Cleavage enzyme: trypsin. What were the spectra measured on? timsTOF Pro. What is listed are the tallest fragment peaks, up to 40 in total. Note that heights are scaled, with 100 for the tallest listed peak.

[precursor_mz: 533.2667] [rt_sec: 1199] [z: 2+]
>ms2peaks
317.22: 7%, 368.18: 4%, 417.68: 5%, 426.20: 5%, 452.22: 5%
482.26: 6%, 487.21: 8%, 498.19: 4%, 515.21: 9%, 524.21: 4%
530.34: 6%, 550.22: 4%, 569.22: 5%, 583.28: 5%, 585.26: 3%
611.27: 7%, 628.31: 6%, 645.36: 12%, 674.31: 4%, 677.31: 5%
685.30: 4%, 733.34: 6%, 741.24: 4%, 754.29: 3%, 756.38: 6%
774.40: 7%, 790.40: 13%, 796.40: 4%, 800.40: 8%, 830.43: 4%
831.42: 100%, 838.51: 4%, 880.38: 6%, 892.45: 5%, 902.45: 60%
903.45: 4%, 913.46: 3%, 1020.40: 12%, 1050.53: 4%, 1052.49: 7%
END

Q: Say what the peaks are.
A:
317.22 → y3
645.36 → y6
774.40 → y7
831.42 → y8
902.45 → y9

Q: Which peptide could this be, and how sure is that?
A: YAGQ(deam)DNVLGK (prob. 98%)

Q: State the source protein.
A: cytochrome-c oxidase (SAMN05444388_101275, A0A1M6RCL9), residues 182 to 191.

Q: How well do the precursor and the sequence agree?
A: Theoretical m/z = 533.2642, thus error = +4.7 ppm.